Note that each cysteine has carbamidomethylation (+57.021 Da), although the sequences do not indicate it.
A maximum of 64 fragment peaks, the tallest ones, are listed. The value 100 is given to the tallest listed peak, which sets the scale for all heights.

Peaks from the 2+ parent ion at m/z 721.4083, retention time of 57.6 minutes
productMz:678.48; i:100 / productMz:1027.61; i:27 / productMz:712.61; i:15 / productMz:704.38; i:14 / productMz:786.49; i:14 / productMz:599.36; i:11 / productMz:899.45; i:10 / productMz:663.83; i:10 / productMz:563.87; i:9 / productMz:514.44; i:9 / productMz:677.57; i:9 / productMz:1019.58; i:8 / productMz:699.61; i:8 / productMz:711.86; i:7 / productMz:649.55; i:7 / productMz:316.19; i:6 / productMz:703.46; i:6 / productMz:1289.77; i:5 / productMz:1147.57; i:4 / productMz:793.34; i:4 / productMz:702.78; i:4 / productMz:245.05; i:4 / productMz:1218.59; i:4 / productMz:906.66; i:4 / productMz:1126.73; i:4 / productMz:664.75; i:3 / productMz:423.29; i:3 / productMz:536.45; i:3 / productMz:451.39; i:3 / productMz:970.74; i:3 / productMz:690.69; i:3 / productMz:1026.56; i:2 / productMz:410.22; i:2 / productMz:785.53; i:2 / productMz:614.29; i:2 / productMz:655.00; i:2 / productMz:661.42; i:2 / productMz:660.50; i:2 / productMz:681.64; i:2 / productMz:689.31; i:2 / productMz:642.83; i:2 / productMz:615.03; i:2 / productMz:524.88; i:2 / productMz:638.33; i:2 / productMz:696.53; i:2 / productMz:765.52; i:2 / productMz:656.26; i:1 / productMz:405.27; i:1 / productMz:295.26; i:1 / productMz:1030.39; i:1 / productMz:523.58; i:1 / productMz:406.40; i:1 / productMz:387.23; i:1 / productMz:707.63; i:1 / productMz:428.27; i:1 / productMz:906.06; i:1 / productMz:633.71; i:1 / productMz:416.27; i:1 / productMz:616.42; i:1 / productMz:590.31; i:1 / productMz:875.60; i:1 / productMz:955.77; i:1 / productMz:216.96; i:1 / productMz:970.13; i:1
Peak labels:
mz,ion
245.05,b2
316.19,b3
423.29,y4
514.44,y10^2
536.45,y5
563.87,y11^2
599.36,y12^2
649.55,y6
663.83,y13^2
712.61,precursor-H2O^2
786.49,y7
793.34,b8
899.45,y8
906.66,b9
970.74,y9
1019.58,b10
1027.61,y10
1126.73,y11
1147.57,b11
1218.59,b12
1289.77,b13
ID: DEAVGALHLIQAAK[Label:13C(6)] (confidence 99%)
Modified residues: a heavy SILAC label on K14
Precursor error: -0.8 ppm
Bond coverage: 13 of 13
From protein: Bifunctional UDP-N-acetylglucosamine 2-epimerase/N-acetylmannosamine kinase (Gne, Q91WG8)
Order not fixed by the main ion series: none

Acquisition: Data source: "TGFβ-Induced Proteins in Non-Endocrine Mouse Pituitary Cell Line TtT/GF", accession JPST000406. Source species: Mus musculus. Digestion enzyme: trypsin. What were the spectra measured on? LTQ Orbitrap. Expect fragment mass errors of up to 0.5 m/z.